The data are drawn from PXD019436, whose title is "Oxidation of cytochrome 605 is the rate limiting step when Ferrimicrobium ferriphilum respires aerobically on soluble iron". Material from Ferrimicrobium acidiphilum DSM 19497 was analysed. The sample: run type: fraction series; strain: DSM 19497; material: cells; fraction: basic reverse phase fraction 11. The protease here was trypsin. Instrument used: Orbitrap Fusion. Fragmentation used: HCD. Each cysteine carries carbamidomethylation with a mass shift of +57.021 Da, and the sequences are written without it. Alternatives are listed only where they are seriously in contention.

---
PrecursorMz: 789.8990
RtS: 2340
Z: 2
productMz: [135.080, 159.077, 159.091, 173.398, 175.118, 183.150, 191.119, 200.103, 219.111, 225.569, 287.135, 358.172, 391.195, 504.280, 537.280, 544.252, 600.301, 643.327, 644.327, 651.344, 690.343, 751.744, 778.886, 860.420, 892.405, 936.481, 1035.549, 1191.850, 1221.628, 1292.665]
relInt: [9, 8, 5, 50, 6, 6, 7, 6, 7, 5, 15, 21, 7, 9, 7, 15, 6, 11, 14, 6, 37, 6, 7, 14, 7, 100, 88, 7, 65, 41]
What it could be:
1. SAQAWVFVGELSER - 99%
Elemental formula: C71H107N19O22
Monoisotopic mass: 1577.7838 Da
Precursor error: -0.2 ppm
Measured neutral mass: 1577.783 Da
Order not fixed by the main ion series: S1-A2, F7-V8, G9-E10, S12-E13
Peaks accounted for:
y8 936.481
y9 1035.549
y10 1221.628
y11 1292.665
y6 690.343
b4 358.172
b3 287.135
b5 544.252
b6 643.327
y4 504.280
b2 159.077
y3 391.195
internal AQ 200.103
y1 175.118
Imm-W 159.091